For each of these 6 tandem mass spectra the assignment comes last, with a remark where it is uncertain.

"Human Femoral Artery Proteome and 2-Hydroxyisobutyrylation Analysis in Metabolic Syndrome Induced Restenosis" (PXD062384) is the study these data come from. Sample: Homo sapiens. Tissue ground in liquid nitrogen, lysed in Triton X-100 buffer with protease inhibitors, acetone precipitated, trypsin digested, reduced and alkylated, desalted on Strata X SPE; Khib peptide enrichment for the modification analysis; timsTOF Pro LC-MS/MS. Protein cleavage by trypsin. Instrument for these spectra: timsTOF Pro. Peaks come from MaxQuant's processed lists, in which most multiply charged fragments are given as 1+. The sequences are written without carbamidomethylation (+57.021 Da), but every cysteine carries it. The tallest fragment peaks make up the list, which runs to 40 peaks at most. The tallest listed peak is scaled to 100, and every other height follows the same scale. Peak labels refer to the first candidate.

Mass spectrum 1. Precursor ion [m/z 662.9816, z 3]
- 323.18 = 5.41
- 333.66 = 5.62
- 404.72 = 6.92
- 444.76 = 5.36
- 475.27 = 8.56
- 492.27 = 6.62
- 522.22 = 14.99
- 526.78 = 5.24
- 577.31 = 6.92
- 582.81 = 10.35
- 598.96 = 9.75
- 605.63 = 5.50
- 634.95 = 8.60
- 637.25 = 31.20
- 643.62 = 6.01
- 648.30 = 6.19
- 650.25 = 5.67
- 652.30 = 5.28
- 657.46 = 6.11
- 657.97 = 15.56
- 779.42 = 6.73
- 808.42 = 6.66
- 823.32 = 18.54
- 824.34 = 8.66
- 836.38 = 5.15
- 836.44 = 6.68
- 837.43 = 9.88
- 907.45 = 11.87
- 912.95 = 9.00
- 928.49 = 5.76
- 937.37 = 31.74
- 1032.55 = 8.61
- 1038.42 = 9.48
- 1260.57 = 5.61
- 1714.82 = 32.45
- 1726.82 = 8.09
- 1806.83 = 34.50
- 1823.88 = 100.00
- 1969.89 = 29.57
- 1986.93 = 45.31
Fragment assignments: none
Interpretation: none found
Measured neutral mass: 1985.923 Da

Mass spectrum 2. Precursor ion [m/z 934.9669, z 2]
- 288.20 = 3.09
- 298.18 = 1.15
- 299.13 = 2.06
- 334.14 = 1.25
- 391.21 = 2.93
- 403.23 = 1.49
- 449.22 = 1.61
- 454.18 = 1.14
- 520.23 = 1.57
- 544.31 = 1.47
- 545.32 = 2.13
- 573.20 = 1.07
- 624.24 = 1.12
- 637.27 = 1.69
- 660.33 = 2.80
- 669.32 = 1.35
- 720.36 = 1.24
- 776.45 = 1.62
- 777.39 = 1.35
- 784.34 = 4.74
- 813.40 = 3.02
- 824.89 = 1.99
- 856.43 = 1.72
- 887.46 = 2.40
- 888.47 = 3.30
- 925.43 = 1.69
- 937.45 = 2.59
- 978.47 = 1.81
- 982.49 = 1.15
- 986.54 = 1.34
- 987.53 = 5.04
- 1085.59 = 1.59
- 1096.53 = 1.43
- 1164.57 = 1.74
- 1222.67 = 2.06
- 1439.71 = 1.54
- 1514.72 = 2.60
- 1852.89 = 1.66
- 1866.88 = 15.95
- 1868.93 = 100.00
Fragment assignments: 288.20 -> y2 +LR; 403.23 -> y3 +D; 660.33 -> y6 +GAE; 887.46 -> y8 +NI; 986.54 -> y9 +V; 1085.59 -> y10 +V; 1222.67 -> y11 +H; 1439.71 -> y13 +GC; 720.36 -> y13^2+; 784.34 -> b8; 982.49 -> b10 +VV; 1096.53 -> b11 +N; 299.13 -> b4-18; 1868.93 -> p
Interpretation: SASAIGCHVVNIGAEDLR
Reliability: fairly confident
Formula: C77H129N25O27S
Backbone bonds with an ion: 9 of 17
Measured neutral mass: 1867.919 Da

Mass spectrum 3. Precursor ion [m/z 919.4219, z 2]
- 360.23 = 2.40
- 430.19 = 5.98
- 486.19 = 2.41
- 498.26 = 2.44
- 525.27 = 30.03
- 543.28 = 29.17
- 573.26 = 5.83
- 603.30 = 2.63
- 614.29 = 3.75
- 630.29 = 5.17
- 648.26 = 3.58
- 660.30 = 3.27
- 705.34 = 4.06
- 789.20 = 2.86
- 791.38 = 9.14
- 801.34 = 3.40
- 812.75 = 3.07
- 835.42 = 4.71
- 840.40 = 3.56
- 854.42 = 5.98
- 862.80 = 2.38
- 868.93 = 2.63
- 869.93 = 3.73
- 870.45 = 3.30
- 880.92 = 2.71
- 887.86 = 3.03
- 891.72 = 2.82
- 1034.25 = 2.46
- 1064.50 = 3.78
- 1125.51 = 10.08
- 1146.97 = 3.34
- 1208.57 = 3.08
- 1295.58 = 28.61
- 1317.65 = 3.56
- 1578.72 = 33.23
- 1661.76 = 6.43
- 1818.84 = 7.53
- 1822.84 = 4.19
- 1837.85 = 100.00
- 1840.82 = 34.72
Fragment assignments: 573.26 -> y5; 630.29 -> y6 +G; 1125.51 -> y11; 1295.58 -> y13 +P[+15.9949]G; 1578.72 -> y16 +P[+15.9949]GL; 840.40 -> y17^2+ +T; 430.19 -> b5; 543.28 -> b6 +L; 1208.57 -> b13; 1661.76 -> y17-18; 525.27 -> b6-18; 1837.85 -> p
Interpretation: TGTP[+15.9949]GLP[+15.9949]GPP[+15.9949]GPMGP[+15.9949]P[+15.9949]GDR
Reliability: doubtful
Measured neutral mass: 1836.829 Da

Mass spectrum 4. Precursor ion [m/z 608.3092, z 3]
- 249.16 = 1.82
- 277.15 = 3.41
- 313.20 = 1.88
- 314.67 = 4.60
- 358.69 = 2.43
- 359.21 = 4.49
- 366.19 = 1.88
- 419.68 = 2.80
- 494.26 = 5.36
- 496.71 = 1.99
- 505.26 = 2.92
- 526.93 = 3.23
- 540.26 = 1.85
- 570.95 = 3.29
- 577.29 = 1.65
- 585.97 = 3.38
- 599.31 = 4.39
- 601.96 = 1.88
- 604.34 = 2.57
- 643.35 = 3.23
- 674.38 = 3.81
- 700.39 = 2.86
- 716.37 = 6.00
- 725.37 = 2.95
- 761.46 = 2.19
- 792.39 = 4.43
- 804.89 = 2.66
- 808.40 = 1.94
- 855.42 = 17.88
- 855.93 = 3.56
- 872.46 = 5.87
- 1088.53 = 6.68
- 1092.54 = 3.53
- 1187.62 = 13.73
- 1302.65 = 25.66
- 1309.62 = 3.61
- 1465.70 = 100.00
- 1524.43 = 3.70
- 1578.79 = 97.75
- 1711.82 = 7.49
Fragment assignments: 716.37 -> y7; 358.69 -> y7^2+; 872.46 -> y8 +R; 494.26 -> y9^2+ +N[+0.9840]; 1302.65 -> y12 +EVS; 1465.70 -> y13 +Y; 1578.79 -> y14 +I; 526.93 -> y14^3+; 855.42 -> y15^2+ +M; 505.26 -> IYEV internal
Interpretation: LMIYEVSN[+0.9840]RPSGVSNR
Reliability: leaning
Measured neutral mass: 1821.906 Da

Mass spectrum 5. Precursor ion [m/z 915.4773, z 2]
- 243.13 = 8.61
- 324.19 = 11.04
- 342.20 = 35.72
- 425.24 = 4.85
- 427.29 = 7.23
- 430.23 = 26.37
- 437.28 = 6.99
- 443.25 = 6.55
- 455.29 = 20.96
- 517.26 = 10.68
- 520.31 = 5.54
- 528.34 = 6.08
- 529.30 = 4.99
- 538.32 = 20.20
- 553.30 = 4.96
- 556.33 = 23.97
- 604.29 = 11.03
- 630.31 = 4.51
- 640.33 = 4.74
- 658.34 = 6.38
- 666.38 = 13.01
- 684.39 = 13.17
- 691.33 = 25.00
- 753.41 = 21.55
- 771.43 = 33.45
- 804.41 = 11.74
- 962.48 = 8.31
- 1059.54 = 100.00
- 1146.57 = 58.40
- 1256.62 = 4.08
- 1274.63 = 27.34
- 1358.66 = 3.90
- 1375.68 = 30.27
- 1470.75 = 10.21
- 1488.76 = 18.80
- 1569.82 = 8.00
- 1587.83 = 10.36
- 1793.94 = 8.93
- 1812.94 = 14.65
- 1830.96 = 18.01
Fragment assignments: 1146.57 -> y11; 1274.63 -> y12 +Q; 1375.68 -> y13 +T; 1488.76 -> y14 +L; 1587.83 -> y15 +V; 243.13 -> b2 +EI; 342.20 -> b3 +V; 455.29 -> b4 +L; 556.33 -> b5 +T; 684.39 -> b6 +Q; 1358.66 -> y13-17; 1470.75 -> y14-18; 1569.82 -> y15-18; 324.19 -> b3-18; 437.28 -> b4-18; 538.32 -> b5-18; 666.38 -> b6-18; 528.34 -> a5
Interpretation: EIVLTQIGQCGN[+0.9840]QIGAK
Reliability: tentative
Other possibilities: EIVLTQIGQCGNQ[+0.9840]IGAK - doubtful; EIVLTQIGQ[+0.9840]CGNQIGAK - doubtful
Localization is not certain.
Measured neutral mass: 1828.940 Da

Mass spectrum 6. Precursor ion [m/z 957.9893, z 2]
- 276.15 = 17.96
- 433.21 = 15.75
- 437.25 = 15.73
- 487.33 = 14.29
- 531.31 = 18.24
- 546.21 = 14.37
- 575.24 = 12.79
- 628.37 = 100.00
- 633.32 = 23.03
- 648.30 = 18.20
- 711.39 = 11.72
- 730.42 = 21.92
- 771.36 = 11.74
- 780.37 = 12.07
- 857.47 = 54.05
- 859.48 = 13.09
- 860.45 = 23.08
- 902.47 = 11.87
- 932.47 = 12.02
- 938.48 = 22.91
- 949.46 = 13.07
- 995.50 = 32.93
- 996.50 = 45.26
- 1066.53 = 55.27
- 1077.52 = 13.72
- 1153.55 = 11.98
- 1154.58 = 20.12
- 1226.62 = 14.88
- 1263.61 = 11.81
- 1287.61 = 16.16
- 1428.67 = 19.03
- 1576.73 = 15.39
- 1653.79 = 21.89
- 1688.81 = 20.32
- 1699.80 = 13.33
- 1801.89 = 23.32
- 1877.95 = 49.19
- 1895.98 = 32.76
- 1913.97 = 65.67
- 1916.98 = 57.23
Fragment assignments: 276.15 -> y2 +EK; 531.31 -> y5 +AAI; 628.37 -> y6 +P; 857.47 -> y9 +GAT; 1226.62 -> y13; 1428.67 -> y15 +SD; 1688.81 -> y17 +LF; 1801.89 -> y18 +L; 487.33 -> b4; 860.45 -> b8; 1287.61 -> b13
Interpretation: LLLFSDGNSQ[-17.0265]GATPAAIEK
Reliability: tentative
Other possibilities: LLLFSDGN[-17.0265]SQGATPAAIEK - doubtful
Localization is not certain.
Measured neutral mass: 1913.964 Da